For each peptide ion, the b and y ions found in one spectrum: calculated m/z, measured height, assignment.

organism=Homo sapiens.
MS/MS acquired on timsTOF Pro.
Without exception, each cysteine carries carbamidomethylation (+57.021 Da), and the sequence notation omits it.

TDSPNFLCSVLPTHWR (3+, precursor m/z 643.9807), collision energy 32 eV
(217.0819 | 311) (b2)
(249.6322 | 451) (y3²⁺)
(348.6824 | 491) (y5²⁺)
(361.1983 | 223) (y2)
(405.2245 | 94) (y6²⁺)
(498.2572 | 180) (y3)
(498.2747 | 110) (y8²⁺)
(599.3049 | 207) (y4)
(634.8320 | 338) (y10²⁺)
(662.2780 | 198) (b6)
(696.3576 | 1000) (y5)
(708.3663 | 296) (y11²⁺)
(765.3878 | 250) (y12²⁺)
(809.4417 | 268) (y6)
(813.9141 | 283) (y13²⁺)
(857.4301 | 241) (y14²⁺)
(908.5101 | 186) (y7)
(935.3928 | 152) (b8)
(995.5421 | 34) (y8)
(1155.5728 | 219) (y9)

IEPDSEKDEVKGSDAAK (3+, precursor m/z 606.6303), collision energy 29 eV
(243.1339 | 563) (b2)
(289.1870 | 613) (y3)
(404.2140 | 664) (y4)
(548.2675 | 681) (y6)
(574.3013 | 647) (y11²⁺)
(676.3624 | 344) (y7)
(682.3386 | 731) (y13²⁺)
(739.8521 | 916) (y14²⁺)
(775.4308 | 487) (y8)
(788.3785 | 1000) (y15²⁺)
(799.3832 | 546) (b7)
(852.8998 | 748) (y16²⁺)
(1019.5004 | 555) (y10)
(1142.5211 | 479) (b10)
(1147.5953 | 571) (y11)
(1276.6379 | 328) (y12)

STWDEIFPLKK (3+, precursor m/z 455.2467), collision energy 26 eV
(275.2078 | 812) (y2)
(388.2918 | 508) (y3)
(485.3446 | 762) (y4)
(619.2358 | 558) (b5)
(632.4130 | 647) (y5)
(745.4971 | 1000) (y6)
(874.5397 | 451) (y7)
(989.5666 | 221) (y8)

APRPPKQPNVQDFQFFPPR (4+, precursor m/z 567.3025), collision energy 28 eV
(272.1717 | 177) (y2)
(325.1983 | 180) (b3)
(369.2245 | 373) (y3)
(388.2323 | 511) (b7²⁺)
(493.7802 | 255) (b9²⁺)
(516.2929 | 1000) (y4)
(519.3038 | 245) (b5)
(543.3143 | 259) (b10²⁺)
(607.3436 | 159) (b11²⁺)
(647.3987 | 298) (b6)
(663.3613 | 459) (y5)
(664.8571 | 791) (b12²⁺)
(738.3913 | 423) (b13²⁺)
(746.3726 | 302) (y12²⁺)
(775.4573 | 164) (b7)
(791.4199 | 132) (y6)
(802.4206 | 470) (b14²⁺)
(810.4019 | 45) (y13²⁺)
(875.9548 | 136) (b15²⁺)
(949.4890 | 86) (b16²⁺)
(1085.6215 | 114) (b10)

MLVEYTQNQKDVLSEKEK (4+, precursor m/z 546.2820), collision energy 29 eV
(245.1318 | 887) (b2)
(276.1554 | 277) (y2)
(344.2002 | 264) (b3)
(404.2504 | 472) (y3)
(416.7424 | 705) (y7²⁺)
(473.2428 | 1000) (b4)
(533.2930 | 642) (y4)
(620.3250 | 465) (y5)
(659.3541 | 692) (y11²⁺)
(675.8215 | 409) (b11²⁺)
(733.4091 | 547) (y6)
(737.3538 | 314) (b6)
(773.9072 | 604) (y13²⁺)
(832.4775 | 145) (y7)
(855.4388 | 384) (y14²⁺)
(919.9601 | 755) (y15²⁺)
(947.5044 | 522) (y8)
(1075.5994 | 145) (y9)
(1203.6580 | 63) (y10)

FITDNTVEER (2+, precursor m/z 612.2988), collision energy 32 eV
(261.1598 | 52) (b2)
(304.1616 | 101) (y2)
(362.2074 | 25) (b3)
(433.2041 | 156) (y3)
(477.2344 | 29) (b4)
(532.2725 | 192) (y4)
(591.2773 | 22) (b5)
(633.3203 | 118) (y5)
(692.3250 | 33) (b6)
(747.3632 | 284) (y6)
(791.3934 | 41) (b7)
(862.3901 | 274) (y7)
(920.4360 | 17) (b8)
(963.4378 | 1000) (y8)
(1049.4786 | 23) (b9)
(1076.5219 | 19) (y9)

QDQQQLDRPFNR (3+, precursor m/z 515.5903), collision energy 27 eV
(244.0928 | 440) (b2)
(267.1452 | 508) (y4²⁺)
(289.1619 | 508) (y2)
(345.1957 | 571) (y5²⁺)
(372.1514 | 387) (b3)
(402.7092 | 555) (y6²⁺)
(436.2303 | 178) (y3)
(459.2512 | 749) (y7²⁺)
(523.2805 | 1000) (y8²⁺)
(533.2831 | 691) (y4)
(587.3098 | 958) (y9²⁺)
(651.3391 | 429) (y10²⁺)
(708.8525 | 445) (y11²⁺)

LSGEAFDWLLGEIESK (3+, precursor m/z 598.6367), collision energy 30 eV
(387.1874 | 987) (b4)
(662.3356 | 1000) (y6)
(720.3199 | 829) (b7)
(775.4196 | 895) (y7)
(888.5037 | 592) (y8)
(1189.6100 | 355) (y10)